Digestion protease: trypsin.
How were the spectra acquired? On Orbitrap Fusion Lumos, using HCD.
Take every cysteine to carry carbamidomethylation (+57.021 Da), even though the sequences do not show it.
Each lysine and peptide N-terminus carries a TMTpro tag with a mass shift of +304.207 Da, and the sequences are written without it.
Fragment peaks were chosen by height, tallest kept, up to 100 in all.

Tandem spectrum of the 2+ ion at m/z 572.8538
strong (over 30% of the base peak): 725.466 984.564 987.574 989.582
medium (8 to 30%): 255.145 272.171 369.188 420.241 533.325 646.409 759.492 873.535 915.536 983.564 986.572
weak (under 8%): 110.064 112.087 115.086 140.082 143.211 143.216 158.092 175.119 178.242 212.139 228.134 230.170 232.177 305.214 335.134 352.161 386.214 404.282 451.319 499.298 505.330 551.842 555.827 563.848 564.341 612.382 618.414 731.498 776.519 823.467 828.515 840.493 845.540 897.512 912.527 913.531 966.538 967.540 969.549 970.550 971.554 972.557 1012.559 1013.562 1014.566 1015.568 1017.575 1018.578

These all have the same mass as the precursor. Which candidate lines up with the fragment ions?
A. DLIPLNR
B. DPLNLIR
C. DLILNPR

Candidate C, DLILNPR.

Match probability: 0.99
What each peak is: imm R-17 (112.087), y1-17 (158.092), y1 (175.119), y2-17 (255.145), y2 (272.171), intact tag (305.214), y3-17 (369.188), y3 (386.214), b1 (420.241), y4 (499.298), a2 (505.330), b2 (533.325), precursor-18^2 (563.848), precursor-17^2 (564.341), y5 (612.382), a3 (618.414), b3 (646.409), y6 (725.466), a4 (731.498), b4 (759.492), a5 (845.540), b5 (873.535)